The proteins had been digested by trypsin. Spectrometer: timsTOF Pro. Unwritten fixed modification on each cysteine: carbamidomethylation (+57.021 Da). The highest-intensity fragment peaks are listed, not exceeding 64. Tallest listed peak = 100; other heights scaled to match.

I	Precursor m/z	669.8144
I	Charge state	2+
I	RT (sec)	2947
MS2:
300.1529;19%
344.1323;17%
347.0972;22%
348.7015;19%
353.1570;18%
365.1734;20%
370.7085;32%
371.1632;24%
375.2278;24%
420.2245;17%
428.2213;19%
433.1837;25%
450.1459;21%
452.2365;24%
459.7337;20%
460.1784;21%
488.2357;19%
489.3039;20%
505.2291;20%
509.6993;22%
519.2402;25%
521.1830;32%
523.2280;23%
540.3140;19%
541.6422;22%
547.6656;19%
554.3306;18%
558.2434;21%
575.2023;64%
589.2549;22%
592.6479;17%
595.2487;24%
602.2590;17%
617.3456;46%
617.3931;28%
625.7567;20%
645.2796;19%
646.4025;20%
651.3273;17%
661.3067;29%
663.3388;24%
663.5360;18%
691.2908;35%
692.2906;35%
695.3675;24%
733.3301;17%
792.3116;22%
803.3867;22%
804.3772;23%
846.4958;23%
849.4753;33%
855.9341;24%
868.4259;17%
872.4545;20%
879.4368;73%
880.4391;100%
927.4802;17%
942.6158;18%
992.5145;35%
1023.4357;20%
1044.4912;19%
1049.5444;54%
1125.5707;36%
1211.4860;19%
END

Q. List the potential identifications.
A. CEGIDFEEIVK
Estimated confidence: fairly confident

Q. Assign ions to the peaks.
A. int. EGI (300.1529); b3 (347.0972); b4 (460.1784); int. FEEI (519.2402); int. DFEE (521.1830); b5 (575.2023); y5 (617.3456); precursor-NH3^2 (661.3067); y7 (879.4368); y8 (992.5145); y9 (1049.5444)

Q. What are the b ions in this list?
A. b3, b4 and b5.

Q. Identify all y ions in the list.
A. y5, y7, y8 and y9.

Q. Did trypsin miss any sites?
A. Zero.